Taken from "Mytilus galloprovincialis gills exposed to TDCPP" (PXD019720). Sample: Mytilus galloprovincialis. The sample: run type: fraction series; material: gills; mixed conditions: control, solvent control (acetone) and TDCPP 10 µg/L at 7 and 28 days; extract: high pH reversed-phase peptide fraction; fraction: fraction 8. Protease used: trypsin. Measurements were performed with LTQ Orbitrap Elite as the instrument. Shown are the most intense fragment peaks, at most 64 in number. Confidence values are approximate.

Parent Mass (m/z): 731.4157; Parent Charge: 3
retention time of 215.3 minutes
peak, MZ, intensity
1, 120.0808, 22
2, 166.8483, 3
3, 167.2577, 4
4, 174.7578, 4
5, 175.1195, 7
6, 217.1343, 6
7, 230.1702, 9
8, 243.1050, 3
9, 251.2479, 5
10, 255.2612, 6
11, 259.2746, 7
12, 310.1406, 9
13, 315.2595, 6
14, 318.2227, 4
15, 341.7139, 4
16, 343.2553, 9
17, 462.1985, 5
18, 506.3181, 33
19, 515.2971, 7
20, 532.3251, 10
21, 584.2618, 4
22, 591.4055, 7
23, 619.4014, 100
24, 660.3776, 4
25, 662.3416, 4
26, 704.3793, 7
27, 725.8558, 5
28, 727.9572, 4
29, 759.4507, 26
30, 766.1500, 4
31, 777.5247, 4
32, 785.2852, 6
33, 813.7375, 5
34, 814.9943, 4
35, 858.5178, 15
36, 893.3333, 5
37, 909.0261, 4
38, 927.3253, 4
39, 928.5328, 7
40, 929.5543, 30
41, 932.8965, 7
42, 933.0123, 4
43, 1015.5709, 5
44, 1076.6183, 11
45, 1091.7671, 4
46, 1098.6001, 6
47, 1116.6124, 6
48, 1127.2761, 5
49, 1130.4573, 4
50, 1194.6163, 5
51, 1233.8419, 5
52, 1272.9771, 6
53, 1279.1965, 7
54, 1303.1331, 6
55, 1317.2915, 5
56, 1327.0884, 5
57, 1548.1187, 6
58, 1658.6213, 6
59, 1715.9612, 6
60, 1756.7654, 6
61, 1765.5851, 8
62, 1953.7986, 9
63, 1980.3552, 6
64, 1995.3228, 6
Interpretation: [+229.1629]-IYLPPDSTFAVVQPFIR [0.99]
Formula: C103[13C]4H163N22[15N]O26 | Calculated mass: 2191.2244 Da | Intensity explained: 60% | Cleavages seen: 12 of 16 | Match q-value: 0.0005 | Species: Mytilus galloprovincialis
Annotation:
imm(F) 120.0808
y1 175.1195
intact tag 230.1702
int PPD 310.1406
a1 315.2595
b1 343.2553
b2 506.3181
y4-NH3 515.2971
y4 532.3251
a3 591.4055
b3 619.4014
y5 660.3776
y6 759.4507
y7 858.5178
b6 928.5328
y8 929.5543
b7 1015.5709
y9 1076.6183
b8-H2O 1098.6001
b8 1116.6124